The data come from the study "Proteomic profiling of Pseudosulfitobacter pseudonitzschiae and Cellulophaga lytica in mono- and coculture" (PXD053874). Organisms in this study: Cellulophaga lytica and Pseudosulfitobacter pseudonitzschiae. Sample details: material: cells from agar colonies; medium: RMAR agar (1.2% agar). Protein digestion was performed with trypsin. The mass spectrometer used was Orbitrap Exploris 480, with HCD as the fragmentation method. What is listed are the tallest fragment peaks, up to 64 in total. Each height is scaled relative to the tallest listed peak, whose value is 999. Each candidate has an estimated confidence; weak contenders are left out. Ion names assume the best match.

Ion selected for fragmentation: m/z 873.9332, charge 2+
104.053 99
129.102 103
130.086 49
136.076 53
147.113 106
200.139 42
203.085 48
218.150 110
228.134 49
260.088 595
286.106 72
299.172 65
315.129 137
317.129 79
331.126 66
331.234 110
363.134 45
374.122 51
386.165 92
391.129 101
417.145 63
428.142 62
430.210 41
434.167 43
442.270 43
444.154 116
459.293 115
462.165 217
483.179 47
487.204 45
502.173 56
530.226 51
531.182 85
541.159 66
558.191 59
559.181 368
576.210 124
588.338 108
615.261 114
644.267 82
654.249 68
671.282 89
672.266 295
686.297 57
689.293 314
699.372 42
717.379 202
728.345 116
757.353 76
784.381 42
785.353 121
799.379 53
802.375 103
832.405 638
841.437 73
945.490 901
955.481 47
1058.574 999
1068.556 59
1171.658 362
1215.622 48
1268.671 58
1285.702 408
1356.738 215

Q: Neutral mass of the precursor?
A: Result 1745.852 Da; calc: (m/z − 1.00728) × 2.

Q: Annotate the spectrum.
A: y1+ (147.113), y2+ (218.150), y3+ (331.234), y4+ (459.293), y5+ (588.338), y6+ (717.379), y7+ (832.405), y8+ (945.490), y9+ (1058.574), y10+ (1171.658), y11+ (1285.702), y12+ (1356.738), b3+ (260.088), b4+ (391.129), b5+ (462.165), b6+ (576.210), b7+ (689.293), b8+ (802.375), y1-H2O+ (129.102), y1-NH3+ (130.086), y2-H2O+ (200.139), y4-NH3+ (442.270), y6-H2O+ (699.372), y11-NH3+ (1268.671), b5-H2O+ (444.154), b6-NH3+ (559.181), b7-H2O+ (671.282), b7-NH3+ (672.266), b8-NH3+ (785.353), a4+ (363.134), internal MA (203.085), internal NL (228.134), internal ANL (299.172), internal MAN (317.129), internal DEE (374.122), internal MANL (430.210), internal IDEE (487.204), imm. M (104.053)

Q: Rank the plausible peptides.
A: SGDMANLLIDEEQLAK - 0.99

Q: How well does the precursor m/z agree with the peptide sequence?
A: Calculation gives m/z 873.9326, hence an error of +0.7 ppm.

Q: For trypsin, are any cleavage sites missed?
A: Zero missed sites.